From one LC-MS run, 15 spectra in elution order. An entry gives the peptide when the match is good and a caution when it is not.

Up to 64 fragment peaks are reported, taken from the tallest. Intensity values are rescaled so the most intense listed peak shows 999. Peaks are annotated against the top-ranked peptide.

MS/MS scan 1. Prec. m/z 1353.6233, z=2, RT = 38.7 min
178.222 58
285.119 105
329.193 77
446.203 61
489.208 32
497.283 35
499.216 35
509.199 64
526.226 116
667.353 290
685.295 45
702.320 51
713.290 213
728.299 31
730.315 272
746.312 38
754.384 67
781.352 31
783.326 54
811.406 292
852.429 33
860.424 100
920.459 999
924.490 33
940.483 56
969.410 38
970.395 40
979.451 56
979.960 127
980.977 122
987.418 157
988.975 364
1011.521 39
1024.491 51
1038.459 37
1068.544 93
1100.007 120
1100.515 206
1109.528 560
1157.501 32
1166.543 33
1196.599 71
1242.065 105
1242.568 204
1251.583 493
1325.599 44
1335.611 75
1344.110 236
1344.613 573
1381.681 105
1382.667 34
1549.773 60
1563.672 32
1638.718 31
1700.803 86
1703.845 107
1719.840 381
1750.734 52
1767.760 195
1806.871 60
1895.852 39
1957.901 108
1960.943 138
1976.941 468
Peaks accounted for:
- 329.193: y3+ +GPR
- 497.283: y5+ +PA
- 667.353: y7+ +P[+15.9949]G
- 754.384: y8+ +S
- 811.406: y9+ +G
- 924.490: y10+ +I
- 1549.773: y17+
- 1719.840: y19+ +P[+15.9949]G
- 860.424: y19++
- 1806.871: y20+ +S
- 1976.941: y22+ +P[+15.9949]G
- 988.975: y22++
- 1024.491: y23++ +A
- 1109.528: y25++ +P[+15.9949]G
- 1166.543: y26++ +N
- 1251.583: y28++ +P[+15.9949]G
- 489.208: b5+
- 730.315: b8+ +P[+15.9949]GA
- 987.418: b11+ +P[+15.9949]GS
- 1895.852: b21+
- 979.960: y22-H2O++
- 1100.515: y25-H2O++
- 1242.568: y28-H2O++
- 713.290: b8-NH3+
- 969.410: b11-H2O+
- 970.395: b11-NH3+
- 702.320: a8+
- 1344.613: precursor-H2O++
- 285.119: internal P[+15.9949]GN
- 499.216: internal P[+15.9949]GAP[+15.9949]GS
- 526.226: internal P[+15.9949]GNP[+15.9949]GA
Interpretation: GFP[+15.9949]GNP[+15.9949]GAP[+15.9949]GSP[+15.9949]GP[+15.9949]AGQQGAIGSP[+15.9949]GPAGPR
Reliability: speculative
Other contenders: GFP[+15.9949]GNP[+15.9949]GAP[+15.9949]GSP[+15.9949]GPAGQQGAIGSP[+15.9949]GP[+15.9949]AGPR, speculative
Observed mass: 2705.232 Da

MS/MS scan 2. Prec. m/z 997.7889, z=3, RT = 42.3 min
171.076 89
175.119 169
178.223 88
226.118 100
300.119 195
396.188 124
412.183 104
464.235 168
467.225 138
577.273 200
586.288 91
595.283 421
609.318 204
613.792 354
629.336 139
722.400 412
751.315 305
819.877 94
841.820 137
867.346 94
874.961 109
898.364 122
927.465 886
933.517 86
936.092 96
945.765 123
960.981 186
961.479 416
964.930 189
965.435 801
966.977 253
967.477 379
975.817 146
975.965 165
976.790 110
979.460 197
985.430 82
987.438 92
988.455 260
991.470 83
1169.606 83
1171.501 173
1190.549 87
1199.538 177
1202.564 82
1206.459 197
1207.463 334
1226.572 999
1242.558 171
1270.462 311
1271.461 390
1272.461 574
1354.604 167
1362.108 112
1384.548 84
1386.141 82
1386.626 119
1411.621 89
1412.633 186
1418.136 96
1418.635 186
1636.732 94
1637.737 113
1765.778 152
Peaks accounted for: none
Interpretation: no confident match
Observed mass: 2990.345 Da

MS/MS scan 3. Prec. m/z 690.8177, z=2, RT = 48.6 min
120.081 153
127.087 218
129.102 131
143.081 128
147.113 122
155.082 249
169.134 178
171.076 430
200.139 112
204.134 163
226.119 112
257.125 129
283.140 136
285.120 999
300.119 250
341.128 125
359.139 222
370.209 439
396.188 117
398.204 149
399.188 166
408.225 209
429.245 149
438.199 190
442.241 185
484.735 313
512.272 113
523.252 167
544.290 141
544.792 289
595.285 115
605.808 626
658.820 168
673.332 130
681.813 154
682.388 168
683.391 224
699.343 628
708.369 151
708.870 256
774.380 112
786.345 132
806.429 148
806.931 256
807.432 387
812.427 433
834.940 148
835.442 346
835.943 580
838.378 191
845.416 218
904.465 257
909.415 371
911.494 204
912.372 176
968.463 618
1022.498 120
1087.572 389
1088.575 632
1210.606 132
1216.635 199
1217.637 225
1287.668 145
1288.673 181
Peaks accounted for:
- 147.113: y1+ +K
- 408.225: y4+ +GGF
- 523.252: y5+ +N[+0.9840]
- 838.378: y8+ +M[+15.9949]PA
- 909.415: y9+ +A
- 1022.498: y10+ +L
- 359.139: b3+ +C[+57.0215]PT
- 129.102: y1-H2O+
- 774.380: y8-CH4SO+
- 845.416: y9-CH4SO+
- 341.128: b3-H2O+
- 658.820: precursor-CH4SO++
- 681.813: precursor-H2O++
- 120.081: Imm-F
Interpretation: C[+57.0215]PTLAM[+15.9949]PAN[+0.9840]GGFK
Reliability: fair
Other contenders: C[+57.0215]PTLAMP[+15.9949]AN[+0.9840]GGFK, speculative
Observed mass: 1379.621 Da

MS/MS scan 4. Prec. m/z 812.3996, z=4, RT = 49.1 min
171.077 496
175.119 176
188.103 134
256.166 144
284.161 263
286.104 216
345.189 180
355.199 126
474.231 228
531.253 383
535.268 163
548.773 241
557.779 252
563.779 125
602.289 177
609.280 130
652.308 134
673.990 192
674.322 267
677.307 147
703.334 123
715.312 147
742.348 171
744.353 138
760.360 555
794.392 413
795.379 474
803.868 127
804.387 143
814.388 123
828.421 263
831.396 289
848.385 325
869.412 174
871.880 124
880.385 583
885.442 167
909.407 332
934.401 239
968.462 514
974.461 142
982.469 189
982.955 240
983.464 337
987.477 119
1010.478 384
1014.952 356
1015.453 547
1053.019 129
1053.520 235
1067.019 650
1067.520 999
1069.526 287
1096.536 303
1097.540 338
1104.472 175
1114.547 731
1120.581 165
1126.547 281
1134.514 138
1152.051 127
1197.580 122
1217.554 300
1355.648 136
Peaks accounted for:
- 175.119: y1+ +R
- 345.189: y3+ +P[+15.9949]G
- 474.231: y4+ +E
- 531.253: y5+ +G
- 602.289: y6+ +A
- 703.334: y7+ +T
- 760.360: y8+ +G
- 831.396: y9+ +A
- 1114.547: y12+ +P[+15.9949]GL
- 557.779: y12++
- 869.412: b19++
- 1010.478: b22++ +PQG
- 673.990: b22+++
- 1067.019: b23++ +L
- 1152.051: b25++ +P[+15.9949]G
- 742.348: y8-H2O+
- 1096.536: y12-H2O+
- 548.773: y12-H2O++
- 284.161: internal GLP[+15.9949]
- 355.199: internal P[+15.9949]GLA
- 674.322: b22+++ isotope
- 1067.520: b23++ isotope
- 1097.540: y12-H2O+ isotope
Interpretation: GESGKP[+15.9949]GANGLSGERGPP[+15.9949]GPQGLP[+15.9949]GLAGTAGEP[+15.9949]GR
Reliability: speculative
Other contenders: GESGKPGANGLSGERGP[+15.9949]P[+15.9949]GPQGLP[+15.9949]GLAGTAGEP[+15.9949]GR, speculative
Observed mass: 3245.569 Da

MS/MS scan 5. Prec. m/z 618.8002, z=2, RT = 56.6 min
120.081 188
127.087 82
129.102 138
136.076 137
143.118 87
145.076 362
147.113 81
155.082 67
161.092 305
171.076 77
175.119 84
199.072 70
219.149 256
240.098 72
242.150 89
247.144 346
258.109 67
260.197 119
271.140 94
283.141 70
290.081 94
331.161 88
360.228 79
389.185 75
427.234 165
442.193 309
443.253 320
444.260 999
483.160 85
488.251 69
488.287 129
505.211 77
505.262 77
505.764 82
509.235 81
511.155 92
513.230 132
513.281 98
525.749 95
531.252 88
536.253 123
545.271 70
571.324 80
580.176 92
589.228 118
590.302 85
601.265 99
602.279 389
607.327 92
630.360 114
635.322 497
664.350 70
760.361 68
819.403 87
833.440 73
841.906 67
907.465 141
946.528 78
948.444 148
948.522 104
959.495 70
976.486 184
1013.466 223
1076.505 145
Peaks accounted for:
- 161.092: y2+ +AA
- 602.279: y6+
- 247.144: b2+ +VF
- 360.228: b3+ +L
- 488.287: b4+ +Q
- 635.322: b5+ +M[+15.9949]
- 819.403: b7+ +PS
- 948.444: b8+ +E
- 1076.505: b9+ +Q
- 271.140: y3-H2O+
- 571.324: b5-CH4SO+
- 219.149: a2+
- 607.327: a5+
- 389.185: internal LQM[+15.9949]
- 442.193: internal PSEQ
- 513.230: internal PSEQA
- 536.253: internal FLQM[+15.9949]
- 120.081: Imm-F
Interpretation: VFLQM[+15.9949]PSEQAA
Reliability: firm
Theoretical neutral mass: 1235.5856 Da
Share of listed intensity explained: 38%
Bond coverage: 7 of 10
Observed mass: 1235.586 Da
Cleavage: one end was not made by the enzyme

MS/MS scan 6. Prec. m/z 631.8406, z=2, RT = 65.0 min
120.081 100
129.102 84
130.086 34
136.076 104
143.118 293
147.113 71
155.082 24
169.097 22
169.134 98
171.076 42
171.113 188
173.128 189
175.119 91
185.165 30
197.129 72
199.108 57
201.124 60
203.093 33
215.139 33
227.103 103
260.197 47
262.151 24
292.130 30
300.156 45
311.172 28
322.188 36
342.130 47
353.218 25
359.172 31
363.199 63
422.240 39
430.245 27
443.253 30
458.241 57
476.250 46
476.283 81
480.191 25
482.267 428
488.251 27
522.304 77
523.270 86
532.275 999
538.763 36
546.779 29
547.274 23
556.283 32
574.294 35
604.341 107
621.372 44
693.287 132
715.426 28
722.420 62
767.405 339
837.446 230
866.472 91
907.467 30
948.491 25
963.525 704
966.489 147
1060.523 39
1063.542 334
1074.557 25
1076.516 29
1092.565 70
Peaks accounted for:
- 175.119: y1+ +R
- 262.151: y2+ +S
- 363.199: y3+ +T
- 476.283: y4+ +L
- 604.341: y5+ +Q
- 767.405: y6+ +Y
- 866.472: y7+ +V
- 963.525: y8+ +P
- 482.267: y8++
- 1092.565: y9+ +E
- 171.113: b2+ +GL
- 300.156: b3+ +E
- 1074.557: y9-H2O+
- 143.118: a2+
- 169.134: internal PV-CO
- 197.129: internal PV
- 199.108: internal EP-CO
- 215.139: internal LT
- 227.103: internal EP
- 292.130: internal YQ
- 488.251: internal PVYQ
- 136.076: Imm-Y
Interpretation: GLEPVYQLTSR
Reliability: firm
Theoretical neutral mass: 1261.6667 Da
Share of listed intensity explained: 46%
Bond coverage: 9 of 10
Observed mass: 1261.667 Da
Cleavage: one end was not made by the enzyme

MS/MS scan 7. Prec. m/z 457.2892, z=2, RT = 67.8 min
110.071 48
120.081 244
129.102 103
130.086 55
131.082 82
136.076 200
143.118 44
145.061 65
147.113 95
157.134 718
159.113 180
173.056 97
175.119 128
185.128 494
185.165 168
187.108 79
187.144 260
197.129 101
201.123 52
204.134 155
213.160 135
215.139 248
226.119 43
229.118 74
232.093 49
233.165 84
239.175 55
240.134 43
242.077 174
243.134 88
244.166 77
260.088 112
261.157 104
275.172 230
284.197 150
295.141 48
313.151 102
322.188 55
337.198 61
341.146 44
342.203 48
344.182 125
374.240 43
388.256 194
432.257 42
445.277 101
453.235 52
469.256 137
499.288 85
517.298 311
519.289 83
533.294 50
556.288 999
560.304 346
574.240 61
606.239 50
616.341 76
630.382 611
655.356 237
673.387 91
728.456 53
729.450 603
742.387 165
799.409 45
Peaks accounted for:
- 147.113: y1+ +K
- 275.172: y2+ +Q
- 388.256: y3+ +L
- 630.382: y5+ +Q[+0.9840]L
- 284.197: b3+ +LGL
- 129.102: y1-H2O+
- 130.086: y1-NH3+
- 143.118: a2+
Interpretation: LGLQ[+0.9840]LLQK
Reliability: speculative
Other contenders: LGLLQ[+0.9840]LQK, speculative
Observed mass: 912.564 Da

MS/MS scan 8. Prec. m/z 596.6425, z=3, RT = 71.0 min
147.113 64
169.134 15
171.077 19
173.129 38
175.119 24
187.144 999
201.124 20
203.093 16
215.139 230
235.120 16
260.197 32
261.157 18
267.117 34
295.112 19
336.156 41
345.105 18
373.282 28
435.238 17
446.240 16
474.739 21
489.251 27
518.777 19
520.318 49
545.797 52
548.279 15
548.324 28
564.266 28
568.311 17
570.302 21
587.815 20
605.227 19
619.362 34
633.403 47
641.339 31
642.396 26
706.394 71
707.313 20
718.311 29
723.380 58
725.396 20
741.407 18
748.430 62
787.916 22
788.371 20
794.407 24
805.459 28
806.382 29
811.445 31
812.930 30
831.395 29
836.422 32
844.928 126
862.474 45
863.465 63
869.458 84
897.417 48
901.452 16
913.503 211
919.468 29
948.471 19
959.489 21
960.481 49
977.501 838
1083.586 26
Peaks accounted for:
- 175.119: y1+ +R
- 435.238: y3+ +M[+15.9949]I
- 548.324: y4+ +L
- 619.362: y5+ +A
- 706.394: y6+ +S
- 869.458: y7+ +Y
- 1083.586: y9+ +TI
- 723.380: y12++ +PHQ
- 844.928: y15++ +DGA
- 806.382: b8+
- 919.468: b9+ +I
- 642.396: y6-CH4SO+
- 805.459: y7-CH4SO+
- 812.930: y15-CH4SO++
- 836.422: y15-NH3++
- 788.371: b8-H2O+
- 901.452: b9-H2O+
Interpretation: VDGAPHQTIYSALM[+15.9949]IR
Reliability: good
Theoretical neutral mass: 1786.9036 Da
Share of listed intensity explained: 16%
Bond coverage: 10 of 15
Observed mass: 1786.906 Da
Cleavage: one end was not made by the enzyme

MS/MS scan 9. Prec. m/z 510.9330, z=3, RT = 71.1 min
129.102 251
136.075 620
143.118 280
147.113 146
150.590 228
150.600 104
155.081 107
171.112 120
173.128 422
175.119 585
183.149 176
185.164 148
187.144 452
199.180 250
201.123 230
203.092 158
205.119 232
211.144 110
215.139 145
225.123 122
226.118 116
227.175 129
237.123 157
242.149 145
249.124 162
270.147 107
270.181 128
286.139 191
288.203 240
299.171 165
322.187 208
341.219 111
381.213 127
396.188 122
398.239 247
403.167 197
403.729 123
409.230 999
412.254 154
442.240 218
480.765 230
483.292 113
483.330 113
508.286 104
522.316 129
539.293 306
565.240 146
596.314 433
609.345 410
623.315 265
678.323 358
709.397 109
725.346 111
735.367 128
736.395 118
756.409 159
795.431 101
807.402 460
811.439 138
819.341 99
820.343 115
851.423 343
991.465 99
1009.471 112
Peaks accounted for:
- 175.119: y1+ +R
- 409.230: y3+ +PH
- 205.119: y3++
- 522.316: y4+ +L
- 609.345: y5+ +S
- 756.409: y6+ +F
- 565.240: b4+
- 678.323: b5+ +L
- 1009.471: b8+ +PFS
- 991.465: b8-H2O+
- 237.123: a2+
- 136.075: Imm-Y
Interpretation: TYHYLPFSLPHR
Reliability: firm
Theoretical neutral mass: 1529.7779 Da
Share of listed intensity explained: 29%
Bond coverage: 7 of 11
Observed mass: 1529.777 Da
Cleavage: one end was not made by the enzyme

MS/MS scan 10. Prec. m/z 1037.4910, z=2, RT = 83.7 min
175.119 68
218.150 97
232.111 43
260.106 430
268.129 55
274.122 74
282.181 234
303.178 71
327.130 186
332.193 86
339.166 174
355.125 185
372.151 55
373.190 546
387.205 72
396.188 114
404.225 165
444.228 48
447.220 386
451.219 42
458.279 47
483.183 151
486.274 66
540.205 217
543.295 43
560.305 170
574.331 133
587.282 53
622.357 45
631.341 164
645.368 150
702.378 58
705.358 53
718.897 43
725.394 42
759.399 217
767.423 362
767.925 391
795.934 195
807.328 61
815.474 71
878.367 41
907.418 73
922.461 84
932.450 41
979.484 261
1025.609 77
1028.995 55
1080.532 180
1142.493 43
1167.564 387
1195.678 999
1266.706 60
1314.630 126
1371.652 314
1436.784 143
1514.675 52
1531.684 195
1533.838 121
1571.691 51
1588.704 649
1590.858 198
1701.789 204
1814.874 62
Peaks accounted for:
- 218.150: y2+ +AK
- 332.193: y3+ +N
- 447.220: y4+ +N[+0.9840]
- 560.305: y5+ +I
- 631.341: y6+ +A
- 702.378: y7+ +A
- 759.399: y8+ +G
- 922.461: y9+ +Y
- 979.484: y10+ +G
- 1080.532: y11+ +T
- 1167.564: y12+ +S
- 1314.630: y13+ +F
- 1371.652: y14+ +G
- 1531.684: y15+ +C[+57.0215]
- 1588.704: y16+ +G
- 1701.789: y17+ +L
- 1814.874: y18+ +L
- 260.106: b2+ +VC[+57.0215]
- 373.190: b3+ +L
- 486.274: b4+ +L
- 543.295: b5+ +G
- 907.418: b8+ +C[+57.0215]GF
- 1514.675: b15+
- 1571.691: y16-NH3+
- 232.111: a2+
- 458.279: a4+
- 274.122: internal C[+57.0215]L
- 387.205: internal C[+57.0215]LL
- 444.228: internal C[+57.0215]LLG
Interpretation: VC[+57.0215]LLGC[+57.0215]GFSTGYGAAIN[+0.9840]NAK
Reliability: good
Theoretical neutral mass: 2072.9659 Da
Share of listed intensity explained: 50%
Bond coverage: 17 of 19
Observed mass: 2072.967 Da

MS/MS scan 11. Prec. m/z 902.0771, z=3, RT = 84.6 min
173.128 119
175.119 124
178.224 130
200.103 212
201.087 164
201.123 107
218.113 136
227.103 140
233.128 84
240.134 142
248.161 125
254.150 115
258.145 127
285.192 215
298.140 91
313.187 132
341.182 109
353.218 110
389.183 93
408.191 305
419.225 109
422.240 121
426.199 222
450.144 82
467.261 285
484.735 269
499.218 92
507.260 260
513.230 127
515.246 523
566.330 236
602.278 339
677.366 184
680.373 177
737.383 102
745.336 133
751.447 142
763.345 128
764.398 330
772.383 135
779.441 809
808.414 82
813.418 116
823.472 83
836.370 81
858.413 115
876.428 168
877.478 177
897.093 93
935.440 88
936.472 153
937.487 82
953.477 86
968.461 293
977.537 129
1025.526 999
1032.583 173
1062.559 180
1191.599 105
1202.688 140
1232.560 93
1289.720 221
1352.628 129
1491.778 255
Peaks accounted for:
- 248.161: y2+ +TK
- 408.191: y3+ +C[+57.0215]
- 507.260: y4+ +V
- 677.366: y6+ +GI
- 764.398: y7+ +S
- 877.478: y8+ +L
- 1062.559: y10+ +GQ
- 1191.599: y11+ +Q[+0.9840]
- 763.345: b7+
- 876.428: b8+ +I
- 745.336: b7-H2O+
- 858.413: b8-H2O+
Interpretation: TGPC[+57.0215]FTVISNQM[+15.9949]C[+57.0215]Q[+0.9840]GQLSGIVC[+57.0215]TK via the M+1 peak
Reliability: speculative
Other contenders: TGPC[+57.0215]FTVISN[+0.9840]QM[+15.9949]C[+57.0215]Q[+0.9840]GQLSGIVC[+57.0215]TK, speculative; TGPC[+57.0215]FTVISNQ[+0.9840]M[+15.9949]C[+57.0215]Q[+0.9840]GQLSGIVC[+57.0215]TK, speculative; TGPC[+57.0215]FTVISN[+0.9840]QM[+15.9949]C[+57.0215]QGQLSGIVC[+57.0215]TK via the M+1 peak, speculative
Observed mass: 2703.209 Da (M+1 peak)

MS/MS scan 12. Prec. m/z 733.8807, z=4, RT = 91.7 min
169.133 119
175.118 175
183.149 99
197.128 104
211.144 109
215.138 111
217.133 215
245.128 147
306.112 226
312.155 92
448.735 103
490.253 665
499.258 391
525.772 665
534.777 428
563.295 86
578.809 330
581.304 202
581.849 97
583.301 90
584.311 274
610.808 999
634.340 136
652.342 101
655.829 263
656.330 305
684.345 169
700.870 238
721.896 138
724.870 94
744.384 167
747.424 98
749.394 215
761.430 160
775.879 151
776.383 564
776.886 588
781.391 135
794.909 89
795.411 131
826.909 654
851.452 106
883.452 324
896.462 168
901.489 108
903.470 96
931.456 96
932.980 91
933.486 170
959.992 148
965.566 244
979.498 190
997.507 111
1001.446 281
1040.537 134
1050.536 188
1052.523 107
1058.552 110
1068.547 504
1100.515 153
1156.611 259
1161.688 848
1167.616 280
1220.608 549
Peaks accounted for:
- 175.118: y1+ +R
- 761.430: y6+
- 1052.523: y9+ +SGM[+15.9949]
- 1220.608: y11+ +PA
- 610.808: y11++
- 684.345: y12++ +F
- 776.383: y14++ +SP
- 826.909: y15++ +T
- 883.452: y16++ +L
- 932.980: y17++ +V
- 581.304: b6+
- 749.394: b8+ +PA
- 896.462: b9+ +F
- 448.735: b9++
- 997.507: b10+ +T
- 499.258: b10++
- 1068.547: b11+ +A
- 534.777: b11++
- 1167.616: b12+ +V
- 584.311: b12++
- 901.489: y8-CH4SO+
- 1156.611: y11-CH4SO+
- 578.809: y11-CH4SO++
- 652.342: y12-CH4SO++
- 744.384: y14-CH4SO++
- 794.909: y15-CH4SO++
- 851.452: y16-CH4SO++
- 959.992: y18-NH3++
- 563.295: b6-H2O+
- 979.498: b10-H2O+
- 490.253: b10-H2O++
- 1050.536: b11-H2O+
- 525.772: b11-H2O++
- 169.133: internal PV-CO
- 197.128: internal PV
- 215.138: internal LT
- 217.133: internal PF-CO
- 245.128: internal PF
- 776.886: y14++ isotope
- 795.411: y15-CH4SO++ isotope
- 933.486: y17++ isotope
Interpretation: LSAHATPAFTAVLTSPFPASGM[+15.9949]PVKFDR
Reliability: good
Theoretical neutral mass: 2931.4953 Da
Share of listed intensity explained: 72%
Bond coverage: 13 of 27
Observed mass: 2931.494 Da
Cleavage: one end was not made by the enzyme

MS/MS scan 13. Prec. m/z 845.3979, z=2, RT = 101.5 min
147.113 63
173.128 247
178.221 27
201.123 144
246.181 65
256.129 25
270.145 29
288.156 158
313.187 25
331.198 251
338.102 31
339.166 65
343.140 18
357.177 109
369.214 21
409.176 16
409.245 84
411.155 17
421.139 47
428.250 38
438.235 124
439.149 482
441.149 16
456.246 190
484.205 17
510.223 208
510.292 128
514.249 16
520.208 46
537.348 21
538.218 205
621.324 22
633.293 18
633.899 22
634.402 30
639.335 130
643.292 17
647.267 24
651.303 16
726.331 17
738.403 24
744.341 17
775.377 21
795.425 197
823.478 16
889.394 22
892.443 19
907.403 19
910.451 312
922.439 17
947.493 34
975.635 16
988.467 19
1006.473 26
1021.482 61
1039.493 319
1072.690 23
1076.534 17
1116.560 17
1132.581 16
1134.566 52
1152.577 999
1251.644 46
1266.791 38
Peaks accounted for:
- 147.113: y1+ +K
- 246.181: y2+ +V
- 409.245: y3+ +Y
- 510.292: y4+ +T
- 639.335: y5+ +E
- 738.403: y6+ +V
- 795.425: y7+ +G
- 910.451: y8+ +D
- 1039.493: y9+ +E
- 1152.577: y10+ +L
- 1251.644: y11+ +V
- 201.123: b2+ +TV
- 288.156: b3+ +S
- 439.149: b4+ +C[+47.9847]
- 538.218: b5+ +V
- 651.303: b6+ +L
- 621.324: y5-H2O+
- 892.443: y8-H2O+
- 1021.482: y9-H2O+
- 1134.566: y10-H2O+
- 270.145: b3-H2O+
- 421.139: b4-H2O+
- 520.208: b5-H2O+
- 633.293: b6-H2O+
- 173.128: a2+
- 411.155: a4+
- 510.223: a5+
- 338.102: internal VSC[+47.9847]
Interpretation: TVSC[+47.9847]VLEDGVETYVK
Reliability: good
Theoretical neutral mass: 1688.7815 Da
Share of listed intensity explained: 75%
Bond coverage: 13 of 14
Observed mass: 1688.781 Da

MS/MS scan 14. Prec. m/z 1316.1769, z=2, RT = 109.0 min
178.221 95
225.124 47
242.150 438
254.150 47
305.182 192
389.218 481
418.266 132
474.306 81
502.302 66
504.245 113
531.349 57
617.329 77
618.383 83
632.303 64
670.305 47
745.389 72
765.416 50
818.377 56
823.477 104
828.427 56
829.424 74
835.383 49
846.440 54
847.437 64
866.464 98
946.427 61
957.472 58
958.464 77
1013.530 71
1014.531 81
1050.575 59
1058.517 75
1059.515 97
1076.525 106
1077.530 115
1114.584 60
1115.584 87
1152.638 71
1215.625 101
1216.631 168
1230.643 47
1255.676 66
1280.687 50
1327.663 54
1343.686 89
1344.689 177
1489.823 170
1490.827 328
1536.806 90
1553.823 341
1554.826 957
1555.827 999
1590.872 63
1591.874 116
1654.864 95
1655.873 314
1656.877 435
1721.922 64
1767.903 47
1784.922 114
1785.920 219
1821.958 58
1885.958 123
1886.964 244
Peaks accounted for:
- 305.182: y3+ +GTK
- 418.266: y4+ +L
- 531.349: y5+ +L
- 618.383: y6+ +S
- 765.416: y7+ +M[+15.9949]
- 866.464: y8+ +T
- 1013.530: y9+ +F
- 1114.584: y10+ +T
- 1215.625: y11+ +T
- 1343.686: y12+ +Q
- 1553.823: y14+ +PI
- 1654.864: y15+ +T
- 242.150: b2+ +IQ
- 389.218: b3+ +F
- 502.302: b4+ +I
- 617.329: b5+ +N[+0.9840]
- 745.389: b6+ +Q
- 846.440: b7+ +T
- 1076.525: b9+ +ET
- 1050.575: y10-CH4SO+
- 1489.823: y14-CH4SO+
- 1536.806: y14-NH3+
- 1590.872: y15-CH4SO+
- 225.124: b2-NH3+
- 828.427: b7-H2O+
- 957.472: b8-H2O+
- 1058.517: b9-H2O+
- 474.306: a4+
- 504.245: internal QFIN[+0.9840]
- 829.424: b7-H2O+ isotope
- 847.437: b7+ isotope
- 1014.531: y9+ isotope
- 1059.515: b9-H2O+ isotope
- 1077.530: b9+ isotope
- 1115.584: y10+ isotope
- 1216.631: y11+ isotope
- 1344.689: y12+ isotope
- 1490.827: y14-CH4SO+ isotope
- 1554.826: y14+ isotope
- 1555.827: y14+ 2nd isotope
- 1591.874: y15-CH4SO+ isotope
- 1655.873: y15+ isotope
- 1656.877: y15+ 2nd isotope
Interpretation: IQFIN[+0.9840]QTETPIQTTFTM[+15.9949]SLLGTK via the M+2 peak
Reliability: good
Theoretical neutral mass: 2628.3357 Da
Share of listed intensity explained: 81%
Bond coverage: 18 of 22
Observed mass: 2630.339 Da (M+2 peak)

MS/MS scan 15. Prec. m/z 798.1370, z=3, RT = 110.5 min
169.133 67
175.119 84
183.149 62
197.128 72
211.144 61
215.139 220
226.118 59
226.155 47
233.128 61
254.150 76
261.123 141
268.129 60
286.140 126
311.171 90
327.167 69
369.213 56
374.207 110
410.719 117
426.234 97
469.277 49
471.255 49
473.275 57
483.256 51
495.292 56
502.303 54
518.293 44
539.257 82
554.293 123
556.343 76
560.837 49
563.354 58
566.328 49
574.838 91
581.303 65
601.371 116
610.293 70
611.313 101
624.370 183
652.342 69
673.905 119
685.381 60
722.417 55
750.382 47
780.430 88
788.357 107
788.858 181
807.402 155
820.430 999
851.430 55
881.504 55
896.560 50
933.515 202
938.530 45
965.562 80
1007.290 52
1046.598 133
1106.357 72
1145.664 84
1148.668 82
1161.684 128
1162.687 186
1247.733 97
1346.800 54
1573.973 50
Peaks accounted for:
- 175.119: y1+ +R
- 539.257: y5+
- 610.293: y6+ +A
- 820.430: y8+ +PL
- 410.719: y8++
- 933.515: y9+ +L
- 1046.598: y10+ +L
- 1145.664: y11+ +V
- 556.343: b5+
- 685.381: b6+ +Q[+0.9840]
- 881.504: b8+ +PV
- 938.530: b9+ +G
- 518.293: b10++ +P
- 1148.668: b11+ +L
- 574.838: b11++
- 1247.733: b12+ +V
- 624.370: b12++
- 1346.800: b13+ +V
- 673.905: b13++
- 261.123: y5-H2O++
- 327.167: b3-NH3+
- 566.328: b11-NH3++
- 169.133: internal PV-CO
- 183.149: internal PL-CO
- 197.128: internal PV
- 211.144: internal PL
- 254.150: internal PVG
- 563.354: internal PVGPLV
Interpretation: KSQLVQ[+0.9840]PVGPLVVLLPLAGGYSR
Reliability: good
Other contenders: KSQ[+0.9840]LVQPVGPLVVLLPLAGGYSR, speculative
Theoretical neutral mass: 2391.3890 Da
Share of listed intensity explained: 52%
Bond coverage: 13 of 22
Observed mass: 2391.389 Da

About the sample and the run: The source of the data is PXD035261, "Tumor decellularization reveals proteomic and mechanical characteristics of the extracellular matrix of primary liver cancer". The sample was obtained from Homo sapiens. The study characterizes the extracellular matrix of primary liver cancers (hepatocellular carcinoma and cholangiocarcinoma) by decellularizing tumor and adjacent liver tissue and profiling the matrix proteome, alongside mechanical testing. Tumor and adjacent non-tumor matrix scaffolds from patients were analyzed by label-free proteomics, some with repeat injections. Digest: trypsin. Setup: Orbitrap Fusion Lumos, HCD.